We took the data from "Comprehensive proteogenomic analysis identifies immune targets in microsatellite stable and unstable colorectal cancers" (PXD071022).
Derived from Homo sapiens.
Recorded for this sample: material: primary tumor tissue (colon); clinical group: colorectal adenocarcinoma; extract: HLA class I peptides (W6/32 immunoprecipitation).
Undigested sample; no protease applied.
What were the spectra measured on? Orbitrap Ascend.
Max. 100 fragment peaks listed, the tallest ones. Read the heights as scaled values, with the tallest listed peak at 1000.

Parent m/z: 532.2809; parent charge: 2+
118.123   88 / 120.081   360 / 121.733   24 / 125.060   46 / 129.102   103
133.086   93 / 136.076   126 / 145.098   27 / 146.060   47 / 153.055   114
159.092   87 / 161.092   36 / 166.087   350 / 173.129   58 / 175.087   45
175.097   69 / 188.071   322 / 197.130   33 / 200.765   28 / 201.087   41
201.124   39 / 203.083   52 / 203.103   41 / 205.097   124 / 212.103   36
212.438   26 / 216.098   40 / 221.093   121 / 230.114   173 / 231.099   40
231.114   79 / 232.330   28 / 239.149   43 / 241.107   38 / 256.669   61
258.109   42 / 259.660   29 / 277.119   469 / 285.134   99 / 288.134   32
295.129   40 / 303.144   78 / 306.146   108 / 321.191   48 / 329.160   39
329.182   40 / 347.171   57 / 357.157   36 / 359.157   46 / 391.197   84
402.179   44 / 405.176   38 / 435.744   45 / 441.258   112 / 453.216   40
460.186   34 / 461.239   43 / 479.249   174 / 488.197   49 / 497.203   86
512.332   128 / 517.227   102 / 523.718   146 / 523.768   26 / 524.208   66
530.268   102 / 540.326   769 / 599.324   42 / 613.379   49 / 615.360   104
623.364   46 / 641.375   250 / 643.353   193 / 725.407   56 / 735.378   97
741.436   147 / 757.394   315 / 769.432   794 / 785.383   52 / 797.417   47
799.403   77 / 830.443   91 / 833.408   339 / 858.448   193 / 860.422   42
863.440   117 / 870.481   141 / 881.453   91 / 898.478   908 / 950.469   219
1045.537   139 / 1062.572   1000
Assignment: LSQNRVAEF - fairly high, 95%
From protein: 26S proteasome non-ATPase regulatory subunit 8 (PSMD8, P48556)
Residues: 200-208
Residues whose order the peaks leave open: N4-R5, V6-A7
Assigned peaks: 120.081 F immonium, 166.087 y1, 173.129 a2, 201.124 b2, 277.119 y2-18, 295.129 y2, 329.182 b3, 441.258 int NRVA, 523.768 precursor-17^2, 599.324 b5, 735.378 y6, 741.436 a7, 769.432 b7, 863.440 y7, 870.481 a8, 881.453 b8-17, 898.478 b8, 950.469 y8